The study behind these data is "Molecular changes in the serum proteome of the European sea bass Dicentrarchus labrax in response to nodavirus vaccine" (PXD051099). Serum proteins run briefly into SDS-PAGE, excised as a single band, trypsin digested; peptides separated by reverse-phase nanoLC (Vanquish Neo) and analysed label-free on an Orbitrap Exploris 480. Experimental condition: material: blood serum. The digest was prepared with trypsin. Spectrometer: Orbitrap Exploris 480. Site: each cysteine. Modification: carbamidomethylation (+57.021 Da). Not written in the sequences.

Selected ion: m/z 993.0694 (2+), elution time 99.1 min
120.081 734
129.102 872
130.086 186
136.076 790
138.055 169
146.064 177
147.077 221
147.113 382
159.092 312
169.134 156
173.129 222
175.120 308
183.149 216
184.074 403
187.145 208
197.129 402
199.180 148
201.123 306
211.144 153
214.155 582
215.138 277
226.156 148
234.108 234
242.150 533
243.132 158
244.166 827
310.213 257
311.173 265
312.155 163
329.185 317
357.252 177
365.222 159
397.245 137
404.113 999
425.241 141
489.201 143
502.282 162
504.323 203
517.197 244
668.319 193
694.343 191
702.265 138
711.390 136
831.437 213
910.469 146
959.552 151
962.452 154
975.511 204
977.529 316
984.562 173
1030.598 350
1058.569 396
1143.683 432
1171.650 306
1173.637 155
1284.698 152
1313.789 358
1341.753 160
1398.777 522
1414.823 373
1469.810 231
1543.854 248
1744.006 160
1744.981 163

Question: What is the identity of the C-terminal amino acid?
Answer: That is lysine (K).

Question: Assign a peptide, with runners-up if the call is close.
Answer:
* QLSLETGILAENIVFLPK: very high

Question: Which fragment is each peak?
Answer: [(120.081, "Imm-F"), (129.102, "y_1-H2O"), (130.086, "y_1-NH3"), (147.113, "y_1"), (214.155, "a_2"), (226.156, "y_2-H2O"), (242.150, "b_2"), (244.166, "y_2"), (311.173, "b_3-H2O"), (312.155, "b_3-NH3"), (329.185, "b_3"), (357.252, "y_3"), (425.241, "b_4-NH3"), (504.323, "y_4"), (959.552, "y_8"), (984.562, "precursor-NH3 2+"), (1030.598, "y_9"), (1143.683, "y_10"), (1313.789, "y_12"), (1414.823, "y_13"), (1543.854, "y_14"), (1744.006, "y_16")]

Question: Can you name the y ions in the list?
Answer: y1, y2, y3, y4, y8, y9, y10, y12, y13, y14 and y16.

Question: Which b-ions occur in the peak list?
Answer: b2 and b3.

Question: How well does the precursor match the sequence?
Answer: The m/z calculates to 993.0695, so the error is -0.1 ppm.

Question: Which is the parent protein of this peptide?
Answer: Zgc:153704 (A0A8P4GUE9), residues 158 to 175.